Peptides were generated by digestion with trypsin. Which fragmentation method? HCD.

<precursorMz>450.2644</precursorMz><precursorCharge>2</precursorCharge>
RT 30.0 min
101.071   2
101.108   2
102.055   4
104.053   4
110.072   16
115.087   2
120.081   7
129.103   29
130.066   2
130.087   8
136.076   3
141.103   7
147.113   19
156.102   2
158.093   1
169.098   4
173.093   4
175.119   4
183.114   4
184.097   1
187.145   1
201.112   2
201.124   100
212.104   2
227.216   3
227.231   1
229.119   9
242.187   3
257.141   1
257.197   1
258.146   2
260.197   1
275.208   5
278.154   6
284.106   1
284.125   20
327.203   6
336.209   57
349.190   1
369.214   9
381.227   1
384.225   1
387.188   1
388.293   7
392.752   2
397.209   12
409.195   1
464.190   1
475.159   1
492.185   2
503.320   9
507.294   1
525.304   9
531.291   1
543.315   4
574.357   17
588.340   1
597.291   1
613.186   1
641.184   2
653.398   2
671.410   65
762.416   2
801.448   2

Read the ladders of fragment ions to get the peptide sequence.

The precursor m/z of 450.2644 at charge 2+ translates to a neutral mass of 898.514 Da.

y ions, from the C-terminus, starting at water plus a proton (19.018):
y1 147.113: +128.095 = K
y2 275.208: +128.095 = K
y3 388.293: +113.085 = L/I
y4 503.320: +115.027 = D
y5 574.357: +71.037 = A
y6 671.410: +97.053 = P
MH+ exceeds the last y ion by 228.11, corresponding to a gap that fits D + L/I, or E + V, or M + P (order open)

Reading the b ions from the N-terminus, with a proton (1.007) as the start:
b2 229.119: +228.112 = a gap that fits D + L/I, or E + V, or M + P (order open)
b4 397.209: +168.090 = a gap that fits A + P (order open)

These steps get as far as [228.112 Da]PADLKK, leaving the gaps open. Leu and Ile weigh the same, so both are written L.

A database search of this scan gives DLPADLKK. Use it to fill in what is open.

- DL: calculated 228.111, observed 228.112
Peptide mass: 898.512 Da (calculated).

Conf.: 99%
Assignments: imm. K 101.11; y1-H2O 129.10; y1-NH3 130.09; int(PA-CO) 141.10; y1 147.11; int(PA) 169.10; a2 201.12; b2 229.12; int(LK) 242.19; y2-H2O 257.20; y2 275.21; int(PAD) 284.13; y6-H2O 2+ 327.20; y6 2+ 336.21; a4 369.21; y3 388.29; y7 2+ 392.75; b4 397.21; y4 503.32; int(PADLK) 525.30; y5 574.36; y6-H2O 653.40; y6 671.41